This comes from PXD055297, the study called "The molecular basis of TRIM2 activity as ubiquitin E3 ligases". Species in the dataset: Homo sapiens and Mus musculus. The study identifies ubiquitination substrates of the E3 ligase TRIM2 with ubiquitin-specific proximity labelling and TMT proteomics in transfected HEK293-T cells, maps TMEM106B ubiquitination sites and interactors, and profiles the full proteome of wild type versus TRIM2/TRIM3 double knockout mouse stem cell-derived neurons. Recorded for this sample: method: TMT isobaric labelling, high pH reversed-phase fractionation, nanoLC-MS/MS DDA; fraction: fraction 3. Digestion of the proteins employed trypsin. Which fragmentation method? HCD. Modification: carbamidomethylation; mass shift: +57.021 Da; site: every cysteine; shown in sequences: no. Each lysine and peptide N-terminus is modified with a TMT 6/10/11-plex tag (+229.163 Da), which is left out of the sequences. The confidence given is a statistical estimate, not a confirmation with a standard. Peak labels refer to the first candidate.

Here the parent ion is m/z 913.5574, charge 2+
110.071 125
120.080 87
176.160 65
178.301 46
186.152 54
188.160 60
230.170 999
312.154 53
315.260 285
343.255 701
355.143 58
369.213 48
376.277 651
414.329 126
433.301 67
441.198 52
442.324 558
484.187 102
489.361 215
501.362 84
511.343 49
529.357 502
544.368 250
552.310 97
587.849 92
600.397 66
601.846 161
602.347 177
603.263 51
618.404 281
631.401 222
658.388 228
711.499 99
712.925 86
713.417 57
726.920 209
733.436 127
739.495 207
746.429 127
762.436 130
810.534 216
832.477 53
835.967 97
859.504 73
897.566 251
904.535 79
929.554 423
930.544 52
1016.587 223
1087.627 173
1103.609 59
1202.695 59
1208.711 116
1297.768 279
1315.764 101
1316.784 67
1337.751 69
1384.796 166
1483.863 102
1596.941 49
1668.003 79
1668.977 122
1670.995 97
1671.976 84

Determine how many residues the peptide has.
A total of 13 residues.

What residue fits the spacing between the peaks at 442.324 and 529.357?
Difference 87.033, in line with serine (S) (residue mass 87.032).

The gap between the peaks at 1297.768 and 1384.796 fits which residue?
Spacing 87.028 -> serine (S), residue mass 87.032.

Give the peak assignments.
376.277: y1+ +K | 489.361: y2+ +I | 618.404: y3+ +E | 733.436: y4+ +D | 929.554: y6+ +PV | 1016.587: y7+ +S | 1087.627: y8+ +A | 1297.768: y10+ +PL | 1384.796: y11+ +S | 1483.863: y12+ +V | 343.255: b1+ +L | 442.324: b2+ +V | 529.357: b3+ +S | 739.495: b5+ +PL | 810.534: b6+ +A | 897.566: b7+ +S | 1208.711: b10+ +PVD | 1337.751: b11+ +E | 600.397: y3-H2O+ | 511.343: b3-H2O+ | 315.260: a1+ | 414.329: a2+ | 501.362: a3+ | 711.499: a5+ | 312.154: internal PVD | 369.213: internal SPLA | 441.198: internal PVDE | 230.170: cleaved tag

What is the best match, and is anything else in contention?
1. LVSPLASPVDEIK [99%]
Likely interfering peptide: DKENTGVLHAFPPCEFSQQFLDSPAK, charge 4, m/z 913.23; its peaks: 544.368: y3+ | 631.401: y4+ | 746.429: y5+ | 1103.609: b6+ | 1315.764: b8+